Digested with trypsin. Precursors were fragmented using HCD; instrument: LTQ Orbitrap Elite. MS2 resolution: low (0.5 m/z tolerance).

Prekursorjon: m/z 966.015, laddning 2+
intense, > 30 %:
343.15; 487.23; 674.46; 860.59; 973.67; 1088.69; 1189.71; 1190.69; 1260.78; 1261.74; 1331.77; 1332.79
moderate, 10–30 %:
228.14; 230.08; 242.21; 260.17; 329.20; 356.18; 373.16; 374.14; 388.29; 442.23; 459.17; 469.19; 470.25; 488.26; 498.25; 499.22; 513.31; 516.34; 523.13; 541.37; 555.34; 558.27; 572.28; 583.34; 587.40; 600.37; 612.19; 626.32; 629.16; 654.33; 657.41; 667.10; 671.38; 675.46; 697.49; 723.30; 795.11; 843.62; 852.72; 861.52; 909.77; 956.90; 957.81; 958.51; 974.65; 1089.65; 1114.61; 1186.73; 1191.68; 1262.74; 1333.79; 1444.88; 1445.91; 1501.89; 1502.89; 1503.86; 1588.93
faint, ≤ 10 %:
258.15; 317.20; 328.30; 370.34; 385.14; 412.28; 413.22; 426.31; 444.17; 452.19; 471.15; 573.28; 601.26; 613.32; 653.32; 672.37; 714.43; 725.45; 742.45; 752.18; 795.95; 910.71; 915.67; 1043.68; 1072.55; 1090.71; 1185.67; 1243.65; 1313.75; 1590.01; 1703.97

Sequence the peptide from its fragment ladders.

The uncharged mass of the precursor at m/z 966.015 (2+) is 1930.015 Da.

y ladder, read from the C-terminal end, beginning with water plus a proton (19.018):
y2 260.17: +241.15 = a gap consistent with K/Q + L/I
y3 388.29: +128.12 = K/Q
y4 516.34: +128.05 = K/Q
y5 587.40: +71.06 = A
y6 674.46: +87.06 = S
y7 860.59: +186.13 = W
y8 973.67: +113.08 = L/I
y9 1088.69: +115.02 = D
y10 1189.71: +101.02 = T
y11 1260.78: +71.07 = A
y12 1331.77: +70.99 = A
y13 1444.88: +113.11 = L/I
y14 1501.89: +57.01 = G
y15 1588.93: +87.04 = S
y16 1703.97: +115.04 = D
MH+ - last y ion: 227.05 = a gap consistent with A + R, or K/Q + V, or L/I + N

b ladder from the N-terminus, baseline proton = 1.007:
b2 228.14: +227.13 = a gap consistent with A + R, or K/Q + V, or L/I + N
b3 343.15: +115.01 = D
b5 487.23: +144.08 = a gap consistent with G + S
b6 600.37: +113.14 = L/I
b7 671.38: +71.01 = A
b8 742.45: +71.07 = A
b10 958.51: +216.06 = a gap consistent with C + L/I, or D + T, or E + S

These steps get as far as {227.13}DSGLAATDLWSA(K/Q)(K/Q){241.15}, leaving the gaps open. Mass does not tell L from I, so L stands for either.

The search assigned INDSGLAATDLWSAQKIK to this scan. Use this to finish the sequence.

The gap of 227.13 is IN, calculated 227.127.
The gap of 241.15 is IK, calculated 241.179.
Total: 1930.016 Da calculated, 1930.015 Da from the precursor.

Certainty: secure
Explained peaks: 228.14 (b2) | 242.21 (y2-18) | 260.17 (y2) | 343.15 (b3) | 370.34 (y3-18) | 388.29 (y3) | 412.28 (b4-18) | 413.22 (b4-17) | 459.17 (a5) | 469.19 (b5-18) | 470.25 (b5-17) | 471.15 (b5-17 M+1) | 487.23 (b5) | 488.26 (b5 M+1) | 516.34 (y4) | 572.28 (a6) | 583.34 (b6-17) | 587.40 (y5) | 600.37 (b6) | 653.32 (b7-18) | 654.33 (b7-17) | 657.41 (y6-17 or y12-18^2) | 671.38 (b7) | 672.37 (b7 M+1) | 674.46 (y6) | 675.46 (y6 M+1) | 714.43 (a8) | 725.45 (b8-17) | 742.45 (b8) | 795.11 (y15^2) | 852.72 (y16^2) | 860.59 (y7) | 861.52 (y7 M+1) | 958.51 (b10) | 973.67 (y8) | 974.65 (y8 M+1) | 1088.69 (y9) | 1089.65 (y9 M+1) | 1189.71 (y10) | 1190.69 (y10 M+1) | 1260.78 (y11) | 1261.74 (y11 M+1) | 1313.75 (y12-18) | 1331.77 (y12) | 1332.79 (y12 M+1) | 1444.88 (y13) | 1445.91 (y13 M+1) | 1501.89 (y14) | 1502.89 (y14 M+1) | 1588.93 (y15) | 1590.01 (y15 M+1) | 1703.97 (y16)